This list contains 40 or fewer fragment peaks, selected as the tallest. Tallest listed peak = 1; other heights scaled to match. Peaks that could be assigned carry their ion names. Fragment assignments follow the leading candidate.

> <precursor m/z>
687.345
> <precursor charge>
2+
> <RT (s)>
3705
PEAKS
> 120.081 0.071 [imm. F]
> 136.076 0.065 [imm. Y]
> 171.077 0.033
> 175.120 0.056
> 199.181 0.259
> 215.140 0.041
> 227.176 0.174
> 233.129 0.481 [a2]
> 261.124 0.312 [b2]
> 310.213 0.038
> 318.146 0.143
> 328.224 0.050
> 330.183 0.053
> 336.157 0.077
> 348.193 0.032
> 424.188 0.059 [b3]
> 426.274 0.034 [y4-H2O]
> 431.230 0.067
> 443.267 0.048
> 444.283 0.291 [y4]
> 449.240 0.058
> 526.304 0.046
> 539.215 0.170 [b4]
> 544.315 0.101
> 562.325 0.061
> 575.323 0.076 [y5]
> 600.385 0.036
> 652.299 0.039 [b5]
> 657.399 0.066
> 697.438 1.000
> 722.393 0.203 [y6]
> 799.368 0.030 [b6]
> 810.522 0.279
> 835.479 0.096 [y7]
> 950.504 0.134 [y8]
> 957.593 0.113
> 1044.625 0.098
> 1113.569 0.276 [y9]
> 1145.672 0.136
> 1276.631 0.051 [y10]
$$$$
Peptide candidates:
  PYYDIFMPSLK [0.50]
  PYYDLFMPSLK [0.50]
The I/L forms fit the peaks equally well.
Observed mass: 1372.675 Da

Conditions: The sample was sourced from Homo sapiens. Fragmentation was carried out by HCD.